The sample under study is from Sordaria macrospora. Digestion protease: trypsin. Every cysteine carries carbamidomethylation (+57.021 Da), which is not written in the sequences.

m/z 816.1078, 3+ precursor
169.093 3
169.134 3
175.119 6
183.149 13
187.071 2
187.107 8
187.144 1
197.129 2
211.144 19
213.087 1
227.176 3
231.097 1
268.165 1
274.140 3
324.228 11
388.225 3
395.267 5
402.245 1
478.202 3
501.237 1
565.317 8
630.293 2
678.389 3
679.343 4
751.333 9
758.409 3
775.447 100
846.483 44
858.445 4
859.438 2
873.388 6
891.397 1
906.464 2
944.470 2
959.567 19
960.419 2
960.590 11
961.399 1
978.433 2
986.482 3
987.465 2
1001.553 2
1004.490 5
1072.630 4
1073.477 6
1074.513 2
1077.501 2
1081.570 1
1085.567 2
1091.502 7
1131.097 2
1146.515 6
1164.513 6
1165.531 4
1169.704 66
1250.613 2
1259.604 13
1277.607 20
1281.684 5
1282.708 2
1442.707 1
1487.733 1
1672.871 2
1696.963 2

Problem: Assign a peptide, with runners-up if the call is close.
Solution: {"SVSPDQHPTQSLPLLAPLYVQR": "99%"}

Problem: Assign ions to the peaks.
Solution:
175.119	y1
402.245	y3
565.317	y4
678.389	y5
775.447	y6
388.225	y6++
846.483	y7
959.567	y8
1169.704	y10
187.107	b2
274.140	b3
751.333	b7
1077.501	b10
1164.513	b11
1277.607	b12
1487.733	b14
758.409	y6-NH3
1146.515	b11-H2O
1259.604	b12-H2O
183.149	internal LP-CO
211.144	internal LP
213.087	internal PD
227.176	internal LL
324.228	internal LPL
395.267	internal PLLA
478.202	internal PDQH

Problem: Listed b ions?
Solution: b2, b3, b7, b10, b11, b12 and b14.

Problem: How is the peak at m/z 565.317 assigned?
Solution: m/z 565.317 = y4; the last 4 residues (YVQR), charge 1+.

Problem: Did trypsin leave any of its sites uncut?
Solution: Zero.

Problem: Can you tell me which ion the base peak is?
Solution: Ion: y6. m/z: 775.447. Corresponds to the last 6 residues (PLYVQR), charge 1+.